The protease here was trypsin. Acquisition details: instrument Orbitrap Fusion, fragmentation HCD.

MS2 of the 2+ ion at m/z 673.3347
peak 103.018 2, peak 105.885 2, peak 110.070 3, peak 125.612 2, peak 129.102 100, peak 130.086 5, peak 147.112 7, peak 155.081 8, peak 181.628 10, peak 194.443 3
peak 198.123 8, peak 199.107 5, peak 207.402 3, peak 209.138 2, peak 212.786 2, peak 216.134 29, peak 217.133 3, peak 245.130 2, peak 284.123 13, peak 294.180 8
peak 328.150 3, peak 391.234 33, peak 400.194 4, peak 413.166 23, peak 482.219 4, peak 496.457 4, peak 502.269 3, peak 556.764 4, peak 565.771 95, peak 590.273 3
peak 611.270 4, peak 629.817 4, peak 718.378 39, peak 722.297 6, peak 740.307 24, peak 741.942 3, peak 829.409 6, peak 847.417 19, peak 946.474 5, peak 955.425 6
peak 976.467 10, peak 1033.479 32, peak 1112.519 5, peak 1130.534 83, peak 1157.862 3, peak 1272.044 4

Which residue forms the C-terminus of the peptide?
Lysine (K).

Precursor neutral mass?
It is 1344.655 Da, since (m/z − 1.00728) × 2 gives that value.

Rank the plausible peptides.
SKPGEEPTEPFK, high

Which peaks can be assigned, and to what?
y1 147.112, y2 294.180, y3 391.234, y6 718.378, y7 847.417, y8 976.467, y9 1033.479, y10 1130.534, y10^2 565.771, y11^2 629.817, b2 216.134, b9 955.425, y1-H2O 129.102, y1-NH3 130.086, y4-H2O 502.269, y7-H2O 829.409, y10-H2O 1112.519, y10-H2O^2 556.764, b2-H2O 198.123, b2-NH3 199.107, b5-NH3 482.219, b6-NH3 611.270, internal-PG 155.081, internal-PGE 284.123, internal-EPT 328.150, internal-PGEE 413.166

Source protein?
At1g05205 (At1g05205, Q8LG56), residues 61 to 72 (other genes whose proteins hold it: 1).

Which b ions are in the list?
b2 and b9.

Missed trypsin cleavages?
None.

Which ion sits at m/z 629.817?
At m/z 629.817 the ion is y11^2, which denotes the last 11 residues (KPGEEPTEPFK), charge 2+.